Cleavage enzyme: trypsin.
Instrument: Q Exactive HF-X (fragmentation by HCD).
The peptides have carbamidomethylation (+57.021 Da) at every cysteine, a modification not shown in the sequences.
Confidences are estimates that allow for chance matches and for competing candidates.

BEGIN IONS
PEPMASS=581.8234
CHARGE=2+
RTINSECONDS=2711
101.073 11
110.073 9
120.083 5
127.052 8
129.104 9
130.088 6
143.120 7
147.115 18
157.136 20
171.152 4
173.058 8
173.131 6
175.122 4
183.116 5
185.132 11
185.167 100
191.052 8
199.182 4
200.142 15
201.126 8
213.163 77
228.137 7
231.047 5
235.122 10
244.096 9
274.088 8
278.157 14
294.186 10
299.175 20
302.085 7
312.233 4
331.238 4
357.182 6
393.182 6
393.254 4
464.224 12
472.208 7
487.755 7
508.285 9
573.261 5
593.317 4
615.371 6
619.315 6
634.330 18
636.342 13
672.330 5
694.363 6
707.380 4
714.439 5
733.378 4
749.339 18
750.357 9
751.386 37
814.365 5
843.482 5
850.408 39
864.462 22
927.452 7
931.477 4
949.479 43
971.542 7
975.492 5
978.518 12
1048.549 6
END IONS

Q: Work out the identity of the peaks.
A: y1 +R (175.12), y5 (593.32), y6 +T (694.36), y7 +G (751.39), y8 +I (864.46), y9 +N (978.52), b2 +AI (185.13), b3 +N (299.18), y7-H2O (733.38), a2 (157.14)

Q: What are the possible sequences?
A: AINIGTMTVSR
Match confidence: 0.99
Other contenders: none

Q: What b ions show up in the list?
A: b2 and b3.